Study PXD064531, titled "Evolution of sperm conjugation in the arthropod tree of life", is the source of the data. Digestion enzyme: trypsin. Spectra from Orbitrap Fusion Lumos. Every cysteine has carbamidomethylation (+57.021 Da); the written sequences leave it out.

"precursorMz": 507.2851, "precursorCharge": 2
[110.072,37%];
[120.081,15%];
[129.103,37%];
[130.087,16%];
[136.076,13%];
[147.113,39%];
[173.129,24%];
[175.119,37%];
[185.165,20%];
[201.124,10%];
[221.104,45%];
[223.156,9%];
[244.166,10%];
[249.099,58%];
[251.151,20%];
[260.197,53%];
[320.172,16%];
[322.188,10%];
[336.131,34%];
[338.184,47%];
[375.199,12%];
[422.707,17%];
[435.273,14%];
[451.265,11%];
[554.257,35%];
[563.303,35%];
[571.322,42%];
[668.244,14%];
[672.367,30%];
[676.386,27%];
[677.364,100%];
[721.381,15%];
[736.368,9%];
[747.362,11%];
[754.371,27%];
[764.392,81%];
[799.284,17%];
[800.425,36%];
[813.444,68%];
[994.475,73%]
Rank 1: SLHITSDIK
Match confidence: confident
From protein: VWFA domain-containing protein (g.33904, A0A1B6GTQ8); Residues: 25-33
Marked peaks: 110.07 is H immonium | 129.10 is y1-18 | 130.09 is y1-17 | 147.11 is y1 | 173.13 is a2 | 201.12 is b2 | 260.20 is y2 | 320.17 is b6^2+ | 338.18 is b3 | 451.27 is b4 | 563.30 is y5 | 676.39 is y6 | 736.37 is b7-18 | 754.37 is b7 | 813.44 is y7